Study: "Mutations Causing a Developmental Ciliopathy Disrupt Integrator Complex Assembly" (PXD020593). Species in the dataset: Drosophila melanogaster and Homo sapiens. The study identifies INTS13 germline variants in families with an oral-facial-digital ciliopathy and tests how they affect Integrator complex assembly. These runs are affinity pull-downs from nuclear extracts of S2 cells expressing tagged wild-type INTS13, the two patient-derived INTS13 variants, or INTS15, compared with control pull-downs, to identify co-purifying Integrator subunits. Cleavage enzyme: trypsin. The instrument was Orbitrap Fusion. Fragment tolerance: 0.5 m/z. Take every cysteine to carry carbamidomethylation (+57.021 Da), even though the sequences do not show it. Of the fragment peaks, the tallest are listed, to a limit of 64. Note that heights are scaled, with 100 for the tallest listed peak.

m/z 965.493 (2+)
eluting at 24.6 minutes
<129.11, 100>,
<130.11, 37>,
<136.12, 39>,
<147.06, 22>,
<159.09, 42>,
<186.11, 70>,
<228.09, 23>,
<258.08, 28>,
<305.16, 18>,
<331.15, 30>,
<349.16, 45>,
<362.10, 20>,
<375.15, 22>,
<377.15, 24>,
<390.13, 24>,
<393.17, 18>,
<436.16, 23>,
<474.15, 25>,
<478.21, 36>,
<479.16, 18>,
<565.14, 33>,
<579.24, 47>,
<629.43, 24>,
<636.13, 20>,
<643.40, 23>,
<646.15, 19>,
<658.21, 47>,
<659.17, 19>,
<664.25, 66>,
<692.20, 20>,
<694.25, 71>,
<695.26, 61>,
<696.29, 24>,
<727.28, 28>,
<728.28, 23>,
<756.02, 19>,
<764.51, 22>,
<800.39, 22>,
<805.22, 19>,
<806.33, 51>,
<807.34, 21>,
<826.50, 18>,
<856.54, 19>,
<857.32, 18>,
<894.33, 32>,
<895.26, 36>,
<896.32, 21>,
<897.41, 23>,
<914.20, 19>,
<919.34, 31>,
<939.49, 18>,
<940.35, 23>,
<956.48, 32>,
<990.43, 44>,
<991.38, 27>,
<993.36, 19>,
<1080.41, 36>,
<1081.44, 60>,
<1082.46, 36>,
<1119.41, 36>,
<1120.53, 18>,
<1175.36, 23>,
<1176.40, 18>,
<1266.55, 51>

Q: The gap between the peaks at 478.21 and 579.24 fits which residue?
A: The spacing of 101.03 matches threonine (T), whose residue mass is 101.05.

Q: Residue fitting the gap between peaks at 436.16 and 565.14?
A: The spacing of 128.98 matches glutamate (E), whose residue mass is 129.04.

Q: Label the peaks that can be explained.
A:
y1 +K: 147.06
y3 +TE: 377.15
y4 +T: 478.21
y5 +T: 579.24
y6 +I: 692.20
y7 +N: 806.33
y8 +I: 919.34
y9 +A: 990.43
y10 +E: 1119.41
y11 +F: 1266.55
b2 +GK: 186.11
b3 +Y: 349.16
b4 +S: 436.16
b5 +E: 565.14
b6 +V: 664.25
b8 +FE: 940.35
y1-H2O: 129.11
y2-H2O: 258.08
b3-H2O: 331.15
b6-H2O: 646.15
b9-H2O: 993.36
precursor-H2O++: 956.48
imm(Y): 136.12
y7 isotope: 807.34
y9 isotope: 991.38
y10 isotope: 1120.53

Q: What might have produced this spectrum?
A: GKYSEVFEAINITTTEK
P(correct): 99%